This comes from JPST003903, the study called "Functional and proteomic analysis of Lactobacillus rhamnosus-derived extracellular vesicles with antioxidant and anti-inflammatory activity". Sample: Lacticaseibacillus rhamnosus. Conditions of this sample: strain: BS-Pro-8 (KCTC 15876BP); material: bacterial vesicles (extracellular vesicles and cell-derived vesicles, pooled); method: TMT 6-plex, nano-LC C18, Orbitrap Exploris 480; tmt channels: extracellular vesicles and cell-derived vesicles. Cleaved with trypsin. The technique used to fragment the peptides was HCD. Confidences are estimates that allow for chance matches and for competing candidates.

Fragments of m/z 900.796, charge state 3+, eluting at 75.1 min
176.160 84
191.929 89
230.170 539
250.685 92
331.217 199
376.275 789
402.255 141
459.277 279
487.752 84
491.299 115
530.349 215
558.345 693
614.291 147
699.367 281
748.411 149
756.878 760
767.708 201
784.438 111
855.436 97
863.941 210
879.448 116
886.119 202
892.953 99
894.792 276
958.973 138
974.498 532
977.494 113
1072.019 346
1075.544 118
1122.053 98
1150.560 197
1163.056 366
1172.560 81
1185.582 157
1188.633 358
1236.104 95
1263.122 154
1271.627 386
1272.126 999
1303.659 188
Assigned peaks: tag ion (230.170) | b1 (331.217) | y1 (376.275) | b2 (402.255) | b3 (459.277) | y6^2+ (487.752) | y2 (491.299) | a4 (530.349) | b4 (558.345) | b11^2+ (699.367) | y4 (748.411) | b12^2+ (756.878) | b6 (784.438) | b14-17^2+ (855.436) | b14^2+ (863.941) | y13-17^2+ (892.953) | precursor-18^3+ (894.792) | y14^2+ (958.973) | y6 (974.498) | y16^2+ (1072.019) | y7 (1075.544) | b19^2+ (1163.056) | y19^2+ (1185.582) | y8 (1188.633) | y9 (1303.659)
Best match: (+229.16)-TAGVPEDVRQDDLTPEQEDK(+229.16), probability 99%
Modifications: a TMT 6/10/11-plex tag on the N-terminus and a TMT 6/10/11-plex tag on K20 | Explained intensity: 70% | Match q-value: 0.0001 | Protein match: Small ribosomal subunit protein uS13 (rpsM, J7MG22) | Organism: Lacticaseibacillus rhamnosus | Observed mass: 2699.366 Da